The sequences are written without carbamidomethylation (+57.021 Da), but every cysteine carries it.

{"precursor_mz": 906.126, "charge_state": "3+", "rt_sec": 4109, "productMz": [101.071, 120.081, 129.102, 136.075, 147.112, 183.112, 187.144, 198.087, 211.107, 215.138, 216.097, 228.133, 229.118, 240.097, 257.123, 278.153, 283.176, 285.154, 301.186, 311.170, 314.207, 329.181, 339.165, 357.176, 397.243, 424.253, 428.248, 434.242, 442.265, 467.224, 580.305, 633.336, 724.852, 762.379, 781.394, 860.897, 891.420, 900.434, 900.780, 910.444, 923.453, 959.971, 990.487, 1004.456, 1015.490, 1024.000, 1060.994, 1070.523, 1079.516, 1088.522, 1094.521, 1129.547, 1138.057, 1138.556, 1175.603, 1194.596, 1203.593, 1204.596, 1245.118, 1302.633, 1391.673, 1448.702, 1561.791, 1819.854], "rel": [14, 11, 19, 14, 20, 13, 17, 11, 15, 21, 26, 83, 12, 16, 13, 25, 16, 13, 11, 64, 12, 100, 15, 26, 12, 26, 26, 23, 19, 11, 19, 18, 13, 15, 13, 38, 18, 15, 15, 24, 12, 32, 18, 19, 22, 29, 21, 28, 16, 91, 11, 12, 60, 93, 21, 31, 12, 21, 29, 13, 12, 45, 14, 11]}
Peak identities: {"Imm-Q": 101.071, "y1-H2O": 129.102, "y1": 147.112, "internal-TL-CO": 187.144, "internal-NT-H2O": 198.087, "b2-NH3": 211.107, "internal-TL": 215.138, "internal-NT": 216.097, "b2": 228.133, "internal-VE": 229.118, "internal-AQG": 257.123, "y2": 278.153, "internal-QGV": 285.154, "a3": 301.186, "b3-H2O": 311.170, "internal-TLV": 314.207, "b3": 329.181, "internal-VEQ-H2O": 339.165, "internal-VEQ": 357.176, "b4-H2O": 424.253, "internal-NTLV": 428.248, "y4": 434.242, "b4": 442.265, "y6": 633.336, "y14++": 724.852, "y7": 762.379, "y15++": 781.394, "y8": 891.420, "y17++": 910.444, "y18++": 959.971, "y9": 990.487, "y19-NH3++": 1015.490, "y19++": 1024.000, "y20-H2O++": 1079.516, "y20++": 1088.522, "y21-NH3++": 1129.547, "y21++": 1138.057, "b10-NH3": 1138.556, "y11": 1175.603, "y22++": 1194.596, "y23++": 1245.118, "y13": 1391.673, "y14": 1448.702, "y15": 1561.791, "y17": 1819.854}
Suggested sequence: INTLVEQVEELGSEGKVEEAQGVMK 99%
Intensity explained: 80% | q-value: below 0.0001 | Measured neutral mass: 2715.356 Da | Residues whose order the peaks leave open: I1-N2, S13-E14, G15-K16, A20-Q21, G22-V23

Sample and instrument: Sample from Actinia fragacea. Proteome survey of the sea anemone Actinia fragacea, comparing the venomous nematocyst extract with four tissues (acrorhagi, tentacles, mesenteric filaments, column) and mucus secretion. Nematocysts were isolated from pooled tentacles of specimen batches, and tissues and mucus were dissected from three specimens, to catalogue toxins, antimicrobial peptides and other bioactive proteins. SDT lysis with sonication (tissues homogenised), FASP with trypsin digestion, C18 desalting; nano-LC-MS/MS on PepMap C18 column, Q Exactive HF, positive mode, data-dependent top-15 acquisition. Experimental condition: material: nematocysts; extract: SDT buffer protein extract, trypsin digest. The digest was prepared with trypsin. The data come from Q Exactive HF.